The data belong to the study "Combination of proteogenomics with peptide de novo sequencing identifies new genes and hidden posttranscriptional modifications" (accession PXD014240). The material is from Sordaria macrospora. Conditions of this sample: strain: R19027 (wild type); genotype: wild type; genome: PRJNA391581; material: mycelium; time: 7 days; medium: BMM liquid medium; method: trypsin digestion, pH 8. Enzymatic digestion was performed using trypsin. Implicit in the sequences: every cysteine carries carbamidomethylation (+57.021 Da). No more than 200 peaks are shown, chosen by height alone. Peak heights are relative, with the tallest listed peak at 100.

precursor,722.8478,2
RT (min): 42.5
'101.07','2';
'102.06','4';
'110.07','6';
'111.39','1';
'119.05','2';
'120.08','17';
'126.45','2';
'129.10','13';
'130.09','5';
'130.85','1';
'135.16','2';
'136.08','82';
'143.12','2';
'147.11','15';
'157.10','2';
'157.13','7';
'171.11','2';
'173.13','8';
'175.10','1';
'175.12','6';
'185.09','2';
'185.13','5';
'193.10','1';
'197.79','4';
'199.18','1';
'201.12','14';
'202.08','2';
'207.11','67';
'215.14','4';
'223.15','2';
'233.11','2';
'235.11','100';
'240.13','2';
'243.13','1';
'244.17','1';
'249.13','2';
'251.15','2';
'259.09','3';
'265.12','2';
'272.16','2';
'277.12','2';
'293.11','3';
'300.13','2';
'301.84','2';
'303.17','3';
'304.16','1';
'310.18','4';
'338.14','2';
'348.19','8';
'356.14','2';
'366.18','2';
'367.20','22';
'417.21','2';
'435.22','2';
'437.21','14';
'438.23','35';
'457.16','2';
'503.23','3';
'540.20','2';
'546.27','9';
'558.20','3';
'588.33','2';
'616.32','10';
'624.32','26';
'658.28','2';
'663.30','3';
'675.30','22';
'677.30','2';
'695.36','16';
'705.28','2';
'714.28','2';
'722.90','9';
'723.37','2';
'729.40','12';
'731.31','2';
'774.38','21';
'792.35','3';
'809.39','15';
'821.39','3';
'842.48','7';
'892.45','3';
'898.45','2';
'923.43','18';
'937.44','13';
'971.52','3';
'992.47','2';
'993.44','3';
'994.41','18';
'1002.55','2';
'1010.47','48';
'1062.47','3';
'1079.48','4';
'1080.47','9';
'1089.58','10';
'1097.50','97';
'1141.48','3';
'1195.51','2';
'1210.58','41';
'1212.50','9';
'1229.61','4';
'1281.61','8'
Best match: YALSSNNAWAGYK [confident]
Elemental formula: C66H93N17O20; Theoretical neutral mass: 1443.6783 Da; Precursor error: +1.9 ppm; Intensity explained: 69%; Bond coverage: 12 of 12; Protein match: Carbonic anhydrase (cas1, C1L335); Position in protein: 9-21; Protein's organism: Sordaria macrospora; Termini: one end was not made by the enzyme; Order taken from the database: none
Peak assignments: 129.10: y1-H2O | 130.09: y1-NH3 | 136.08: Y immonium | 147.11: y1 | 157.13: int. AL-CO | 173.13: int. LS-CO | 185.13: int. AL | 201.12: int. LS | 202.08: int. SN | 207.11: a2 | 235.11: b2 | 272.16: int. ALS | 300.13: int. NNA | 310.18: y2 | 348.19: b3 | 367.20: y3 | 417.21: b4-H2O | 435.22: b4 | 438.23: y4 | 624.32: y5 | 695.36: y6 | 809.39: y7 | 923.43: y8 | 993.44: y9-NH3 | 1010.47: y9 | 1079.48: y10-H2O | 1080.47: y10-NH3 | 1097.50: y10 | 1210.58: y11 | 1281.61: y12